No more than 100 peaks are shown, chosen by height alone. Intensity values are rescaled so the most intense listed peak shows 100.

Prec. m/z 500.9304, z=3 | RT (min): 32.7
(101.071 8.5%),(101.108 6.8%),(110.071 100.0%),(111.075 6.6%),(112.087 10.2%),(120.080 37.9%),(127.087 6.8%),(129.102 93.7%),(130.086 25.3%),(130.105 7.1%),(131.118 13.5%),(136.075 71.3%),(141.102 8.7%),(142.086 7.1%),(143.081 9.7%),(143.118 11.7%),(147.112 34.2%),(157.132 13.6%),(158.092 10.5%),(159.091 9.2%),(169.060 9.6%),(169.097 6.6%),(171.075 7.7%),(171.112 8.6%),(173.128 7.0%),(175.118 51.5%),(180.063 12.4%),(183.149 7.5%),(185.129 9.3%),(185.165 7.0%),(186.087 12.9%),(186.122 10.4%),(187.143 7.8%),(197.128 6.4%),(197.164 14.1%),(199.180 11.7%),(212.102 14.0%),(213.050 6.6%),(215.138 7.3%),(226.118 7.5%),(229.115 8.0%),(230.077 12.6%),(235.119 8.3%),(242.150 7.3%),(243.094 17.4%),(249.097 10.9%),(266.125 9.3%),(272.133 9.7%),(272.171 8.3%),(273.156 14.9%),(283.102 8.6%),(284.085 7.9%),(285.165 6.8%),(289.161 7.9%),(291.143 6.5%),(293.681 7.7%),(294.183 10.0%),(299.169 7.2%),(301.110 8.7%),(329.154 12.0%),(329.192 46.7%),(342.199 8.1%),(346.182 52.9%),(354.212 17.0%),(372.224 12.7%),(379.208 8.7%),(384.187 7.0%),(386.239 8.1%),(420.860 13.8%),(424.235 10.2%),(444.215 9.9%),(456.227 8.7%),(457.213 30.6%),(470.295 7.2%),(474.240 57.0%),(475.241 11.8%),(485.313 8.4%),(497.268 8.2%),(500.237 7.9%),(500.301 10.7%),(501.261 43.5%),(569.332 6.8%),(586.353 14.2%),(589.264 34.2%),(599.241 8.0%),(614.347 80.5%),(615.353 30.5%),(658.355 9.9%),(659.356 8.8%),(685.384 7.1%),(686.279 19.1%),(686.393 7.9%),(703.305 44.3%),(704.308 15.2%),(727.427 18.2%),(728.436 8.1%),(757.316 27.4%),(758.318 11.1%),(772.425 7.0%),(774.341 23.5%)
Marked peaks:
m/z 175.118: y1 +R
m/z 289.161: y2 +N
m/z 346.182: y3 +G
m/z 474.240: y4 +Q
m/z 589.264: y5 +D
m/z 703.305: y6 +N
m/z 774.341: y7 +A
m/z 444.215: y8^2 +L
m/z 273.156: b3 +SGK
m/z 372.224: b4 +V
m/z 614.347: b6 +EI
m/z 727.427: b7 +L
m/z 158.092: y1-NH3
m/z 272.133: y2-NH3
m/z 329.154: y3-NH3
m/z 456.227: y4-H2O
m/z 457.213: y4-NH3
m/z 229.115: y4-NH3^2
m/z 686.279: y6-NH3
m/z 757.316: y7-NH3
m/z 354.212: b4-H2O
m/z 299.169: b6-NH3^2
m/z 586.353: a6
m/z 342.199: internal VEI
m/z 470.295: internal KVEI
m/z 101.071: immonium Q
m/z 101.108: immonium K
m/z 112.087: immonium R-NH3
m/z 475.241: y4 iso1
m/z 615.353: b6 iso1
m/z 704.308: y6 iso1
m/z 728.436: b7 iso1
m/z 758.318: y7-NH3 iso1
Interpretation: SGKVEILANDQGNR
ID confidence: 99%
Elemental formula: C61H105N21O23
Monoisotopic mass: 1499.7692 Da
Precursor error: +0.1 ppm
Intensity explained: 41%
Protein: Endoplasmic reticulum chaperone BIP (DASC09_044940, A0AAV5QRU0)
Location: 64-77

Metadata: Organism: Saccharomycopsis capsularis. Cells scraped from YPD agar; Preomics iST lysis, LysC/trypsin digestion, optional iST column fractionation; C18 nanoLC (60 min for fractions, 180 min for whole lysate) on Q Exactive, DDA top-12 HCD. Digested with trypsin. Recorded with HCD fragmentation (instrument: Q Exactive).